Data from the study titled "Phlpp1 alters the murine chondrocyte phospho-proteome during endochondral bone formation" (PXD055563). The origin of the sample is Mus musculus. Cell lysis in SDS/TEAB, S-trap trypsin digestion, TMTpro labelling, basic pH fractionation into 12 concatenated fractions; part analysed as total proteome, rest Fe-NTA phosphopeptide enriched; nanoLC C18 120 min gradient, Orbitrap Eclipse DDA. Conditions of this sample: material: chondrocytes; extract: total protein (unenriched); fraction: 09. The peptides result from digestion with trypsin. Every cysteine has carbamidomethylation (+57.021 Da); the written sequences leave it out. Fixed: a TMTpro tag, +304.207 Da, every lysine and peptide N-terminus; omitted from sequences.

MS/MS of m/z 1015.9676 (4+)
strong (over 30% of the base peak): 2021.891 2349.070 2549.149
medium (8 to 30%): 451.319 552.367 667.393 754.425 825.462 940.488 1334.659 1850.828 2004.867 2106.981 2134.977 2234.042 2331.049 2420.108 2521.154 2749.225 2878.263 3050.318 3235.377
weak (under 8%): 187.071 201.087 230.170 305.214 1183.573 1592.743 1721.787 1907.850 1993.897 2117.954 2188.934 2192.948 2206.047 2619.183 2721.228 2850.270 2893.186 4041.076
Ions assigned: y(1) = 451.32, y(2) = 552.37, y(3) = 667.39, y(4) = 754.43, y(5) = 825.46, y(6) = 940.49, y(9) = 1183.57, b(8) = 1334.66, b(10) = 1592.74, b(11) = 1721.79, b(12) = 1850.83, b(13) = 1907.85, b(14) = 2021.89, b(15) = 2134.98, b(16) = 2234.04, b(17) = 2349.07, b(18) = 2420.11, b(19) = 2549.15, b(21) = 2749.23, b(22) = 2878.26, b(24) = 3050.32, b(14)-17 = 2004.87, b(15)-17 = 2117.95, b(17)-18 = 2331.05, a(14) = 1993.90, a(15) = 2106.98, a(16) = 2206.05, a(19) = 2521.15, a(21) = 2721.23, a(22) = 2850.27, int. EG = 187.07, int. AE = 201.09, intact tag = 305.21
Sequence: SQREEERDEEEEGNIVDAEAEEGDADASDTK, very strong
Chemical formula: C150[13C]14H260N42[15N]4O73
Calculated mass: 4059.8398 Da
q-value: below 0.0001
Protein's organism: Mus musculus
Measured neutral mass: 4059.841 Da
Order not shown by the fragments: S1-D8, A20-E21, G23-D24